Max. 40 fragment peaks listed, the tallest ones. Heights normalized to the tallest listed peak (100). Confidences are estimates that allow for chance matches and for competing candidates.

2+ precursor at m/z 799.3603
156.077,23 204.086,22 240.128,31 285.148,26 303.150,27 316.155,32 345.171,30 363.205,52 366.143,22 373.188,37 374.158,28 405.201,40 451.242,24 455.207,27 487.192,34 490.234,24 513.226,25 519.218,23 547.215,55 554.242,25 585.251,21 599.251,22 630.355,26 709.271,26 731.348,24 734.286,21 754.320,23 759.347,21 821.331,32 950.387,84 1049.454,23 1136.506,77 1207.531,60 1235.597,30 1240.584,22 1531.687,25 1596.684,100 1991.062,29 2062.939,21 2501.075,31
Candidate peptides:
1. FSGVASVESSSGEAFH (highly likely)
Elemental formula: C69H100N18O26
Calculated mass: 1596.7056 Da
Explained intensity: 28%
Source protein: Alpha-2-HS-glycoprotein (AHSG, P12763)
Order not fixed by the main ion series: F1-V4, S9-A14
Assignments: 156.08 y1, 303.15 y2, 373.19 b4-H2O, 821.33 y8, 950.39 y9, 1049.45 y10, 1136.51 y11, 1207.53 y12

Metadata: organism=Homo sapiens. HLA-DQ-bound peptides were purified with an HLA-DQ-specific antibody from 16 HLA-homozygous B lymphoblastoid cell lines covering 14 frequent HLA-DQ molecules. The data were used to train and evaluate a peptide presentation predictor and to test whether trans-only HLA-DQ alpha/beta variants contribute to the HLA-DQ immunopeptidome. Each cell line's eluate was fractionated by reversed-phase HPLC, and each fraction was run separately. Sample details: run type: fraction series; strain: IHW09052; material: HLA-homozygous B lymphoblastoid cells; medium: RPMI with 15% fetal bovine serum and sodium pyruvate; extract: HLA-DQ-bound peptides (SPVL3 antibody affinity eluate); fraction: RP-HPLC fraction 20. These are peptides measured without any protease digest. The measurements were made on TripleTOF 5600.